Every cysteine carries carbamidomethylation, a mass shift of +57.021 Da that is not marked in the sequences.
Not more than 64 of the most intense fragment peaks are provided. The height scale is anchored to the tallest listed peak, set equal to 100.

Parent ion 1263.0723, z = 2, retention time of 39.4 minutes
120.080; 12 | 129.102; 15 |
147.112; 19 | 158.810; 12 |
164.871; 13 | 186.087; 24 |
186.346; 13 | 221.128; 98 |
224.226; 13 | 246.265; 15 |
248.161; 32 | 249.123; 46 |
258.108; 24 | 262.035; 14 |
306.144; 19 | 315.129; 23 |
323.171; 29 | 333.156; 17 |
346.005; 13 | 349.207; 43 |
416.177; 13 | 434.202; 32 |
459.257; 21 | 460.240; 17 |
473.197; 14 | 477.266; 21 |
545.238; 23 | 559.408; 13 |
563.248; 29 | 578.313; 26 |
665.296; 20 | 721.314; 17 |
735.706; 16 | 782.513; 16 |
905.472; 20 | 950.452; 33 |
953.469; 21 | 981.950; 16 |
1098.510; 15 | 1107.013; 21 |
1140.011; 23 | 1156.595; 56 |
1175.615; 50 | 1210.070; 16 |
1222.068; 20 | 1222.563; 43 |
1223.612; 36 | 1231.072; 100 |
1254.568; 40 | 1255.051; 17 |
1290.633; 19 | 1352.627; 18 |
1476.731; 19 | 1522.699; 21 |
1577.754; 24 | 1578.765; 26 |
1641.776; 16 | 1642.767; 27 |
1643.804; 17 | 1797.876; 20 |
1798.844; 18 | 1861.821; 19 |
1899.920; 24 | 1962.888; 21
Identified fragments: y1 +K = 147.112 | y2 +T = 248.161 | y3 +T = 349.207 | y4 +Q = 477.266 | y5 +T = 578.313 | y8 +PMF = 953.469 | y10 +NR = 1223.612 | y13 +TW[Oxidation]D = 1641.776 | y16 +TGY = 1962.888 | y16^2 = 981.950 | b2 +TF = 249.123 | b3 +G = 306.144 | b4 +Q = 434.202 | b5 +E = 563.248 | b7 +TG = 721.314 | y1-H2O = 129.102 | y4-H2O = 459.257 | y4-NH3 = 460.240 | y12-H2O = 1522.699 | b5-H2O = 545.238 | a2 = 221.128 | parent-NH3^2 = 1254.568 | internal GQ = 186.087 | internal QE = 258.108 | internal GQE = 315.129 | internal FGQ = 333.156 | internal GQET = 416.177 | immonium F = 120.080 | y13 iso1 = 1642.767
Sequences that fit: {"TFGQETGYTW[Oxidation]DNRPMFTQTTK": 0.50, "TFGQETGYTWDNRPM[Oxidation]FTQTTK": 0.45}
Measured neutral mass: 2524.130 Da

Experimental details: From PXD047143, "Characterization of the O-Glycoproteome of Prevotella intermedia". The sample was obtained from Prevotella intermedia ATCC 25611 = DSM 20706. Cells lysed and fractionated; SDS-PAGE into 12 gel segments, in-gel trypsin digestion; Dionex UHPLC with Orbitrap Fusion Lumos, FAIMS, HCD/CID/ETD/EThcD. Sample conditions: strain: ATCC 25611. Digestion was done with trypsin. Measurements were performed with Orbitrap Fusion Lumos as the instrument.